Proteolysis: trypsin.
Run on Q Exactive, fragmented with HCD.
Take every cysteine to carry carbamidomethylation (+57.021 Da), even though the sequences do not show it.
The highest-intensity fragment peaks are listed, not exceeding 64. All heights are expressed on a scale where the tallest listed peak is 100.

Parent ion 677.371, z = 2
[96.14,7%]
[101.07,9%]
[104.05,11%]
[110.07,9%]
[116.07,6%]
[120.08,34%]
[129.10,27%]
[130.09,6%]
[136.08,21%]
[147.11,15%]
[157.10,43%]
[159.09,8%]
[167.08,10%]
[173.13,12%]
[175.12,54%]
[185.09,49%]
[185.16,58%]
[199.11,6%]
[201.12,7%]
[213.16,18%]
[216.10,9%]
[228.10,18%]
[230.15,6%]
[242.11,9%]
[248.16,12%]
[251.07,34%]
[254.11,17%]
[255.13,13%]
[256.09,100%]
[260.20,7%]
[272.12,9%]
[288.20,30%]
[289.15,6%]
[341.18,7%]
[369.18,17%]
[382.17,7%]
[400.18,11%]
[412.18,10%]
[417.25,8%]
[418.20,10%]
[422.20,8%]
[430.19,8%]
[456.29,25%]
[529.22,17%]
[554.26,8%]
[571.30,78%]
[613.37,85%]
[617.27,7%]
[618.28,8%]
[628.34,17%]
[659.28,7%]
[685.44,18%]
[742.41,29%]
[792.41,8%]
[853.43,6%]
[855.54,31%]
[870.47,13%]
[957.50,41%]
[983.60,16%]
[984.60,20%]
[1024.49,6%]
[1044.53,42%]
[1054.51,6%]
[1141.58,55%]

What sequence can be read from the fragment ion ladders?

The neutral mass calculated from the precursor m/z 677.371 and charge 2+ is 1352.727 Da.

y series read C-terminus first; origin at water plus a proton (19.018):
y1 175.12: +156.10 = R
y2 288.20: +113.08 = L/I
y3 417.25: +129.05 = E
y5 613.37: +196.12 = a gap (could be P + V, in either order)
y6 742.41: +129.04 = E
y7 870.47: +128.06 = Q
y8 957.50: +87.03 = S
y9 1044.53: +87.03 = S
y10 1141.58: +97.05 = P
End of the y ladder to MH+: 212.15 = a gap (could be L/I + V, in either order)

Combined: [212.15]PSSQE[196.12]ELR. These steps give only the mass of each gap. Each L may be isoleucine.

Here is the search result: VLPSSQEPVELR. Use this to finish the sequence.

VL weighs 212.152, for the gap of 212.15.
PV weighs 196.121, for the gap of 196.12.
The whole peptide comes to 1352.730 Da, against 1352.727 measured.

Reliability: high, 99%
Annotated peaks: 101.07 [Q immonium], 175.12 [y1], 185.16 [a2], 213.16 [b2], 254.11 [int. PSS-H2O], 272.12 [int. PSS], 288.20 [y2], 400.18 [int. PSSQ], 417.25 [y3], 529.22 [int. PSSQE], 571.30 [y10++], 613.37 [y5], 742.41 [y6], 853.43 [y7-NH3], 870.47 [y7], 957.50 [y8], 1044.53 [y9], 1141.58 [y10]